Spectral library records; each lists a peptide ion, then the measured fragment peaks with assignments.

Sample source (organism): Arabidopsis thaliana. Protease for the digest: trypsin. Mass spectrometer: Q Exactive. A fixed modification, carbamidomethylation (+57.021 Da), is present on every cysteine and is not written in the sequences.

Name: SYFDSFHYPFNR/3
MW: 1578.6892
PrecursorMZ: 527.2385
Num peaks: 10
417.205 211 y6++
490.740 105 y7++
533.285 999 y4
591.773 316 y9++
606.262 123
614.278 114
634.258 135
665.307 637 y10++
696.349 694 y5
833.403 373 y6
Posterior probability: 99%

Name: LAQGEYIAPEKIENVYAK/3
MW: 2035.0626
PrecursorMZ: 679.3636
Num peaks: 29
350.131 118
381.210 83 y3
419.229 56
463.221 64 GEYI internal
497.608 43
573.266 67
575.313 49
595.823 440 y10++
611.989 130
631.344 410 y11++
655.337 55
687.877 54 y12++
711.368 60 PEKIEN internal
723.362 123 y6
769.420 122 y13++
810.440 102
836.455 95 y7
840.084 69
862.453 516 y15++
917.971 158 y16-NH3++
926.977 198
962.499 120
964.560 51 y8
1044.541 175
1049.983 77
1081.599 77
1190.642 999 y10
1261.689 496 y11
1374.753 116 y12
Posterior probability: 99%

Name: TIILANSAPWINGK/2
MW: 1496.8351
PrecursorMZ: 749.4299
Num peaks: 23
328.230 515
431.266 181 y4
554.288 100
617.335 65 y5
669.333 61
683.852 50
697.367 118 y6-NH3
714.397 999 y6
725.374 73
739.896 155
785.438 263 y7
796.425 59
812.413 278
872.462 287 y8
925.491 256
969.478 85 y9-NH3
986.508 544 y9
1038.586 154
1040.515 147 y10-NH3
1057.545 936 y10
1170.632 601 y11
1254.643 357
1283.704 266 y12
Posterior probability: 99%

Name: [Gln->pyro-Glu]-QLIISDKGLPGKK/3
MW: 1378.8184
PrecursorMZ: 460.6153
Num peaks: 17
364.247 204 y7++
388.179 123
429.279 790 y4
473.271 128
501.268 218
512.811 109 y10-H2O++
521.819 999 y10++
578.362 286 y11++
586.358 49
599.392 331 y6
614.352 135
727.490 141 y7
783.435 121
820.457 142 b8-H2O
838.478 286 b8
842.507 109 y8
929.541 283 y9
Posterior probability: 99%